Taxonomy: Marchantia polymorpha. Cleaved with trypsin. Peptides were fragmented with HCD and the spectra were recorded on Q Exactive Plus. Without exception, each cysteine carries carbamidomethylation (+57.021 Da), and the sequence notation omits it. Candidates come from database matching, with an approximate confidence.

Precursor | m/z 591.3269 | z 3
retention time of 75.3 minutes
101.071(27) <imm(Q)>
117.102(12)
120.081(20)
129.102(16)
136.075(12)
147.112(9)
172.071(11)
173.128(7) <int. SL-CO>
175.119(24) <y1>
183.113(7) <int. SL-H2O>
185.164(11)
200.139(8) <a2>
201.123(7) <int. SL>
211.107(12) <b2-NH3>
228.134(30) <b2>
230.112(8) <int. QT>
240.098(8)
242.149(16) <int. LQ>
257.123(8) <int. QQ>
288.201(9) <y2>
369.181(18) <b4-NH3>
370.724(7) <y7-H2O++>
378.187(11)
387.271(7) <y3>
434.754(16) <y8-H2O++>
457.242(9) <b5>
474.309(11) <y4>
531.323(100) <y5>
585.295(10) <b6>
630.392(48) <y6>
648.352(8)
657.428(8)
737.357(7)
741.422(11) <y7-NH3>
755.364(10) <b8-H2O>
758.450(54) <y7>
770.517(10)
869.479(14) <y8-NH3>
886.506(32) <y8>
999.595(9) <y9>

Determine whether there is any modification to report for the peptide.
No modifications to list.

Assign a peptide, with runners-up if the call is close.
VQSAAQTSLQQVGSVIR
Confidence: almost certain
Close rivals: none found

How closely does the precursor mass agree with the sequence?
m/z calculated: 591.3269. Resulting error: 0.0 ppm.

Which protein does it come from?
TOG domain-containing protein (Mp_6g12110, A0AAF6BR48), residues 1521 to 1537; number of other genes with the same peptide: 1.

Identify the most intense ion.
Peak at m/z 531.323, assigned y5: the last 5 residues (GSVIR), charge 1+.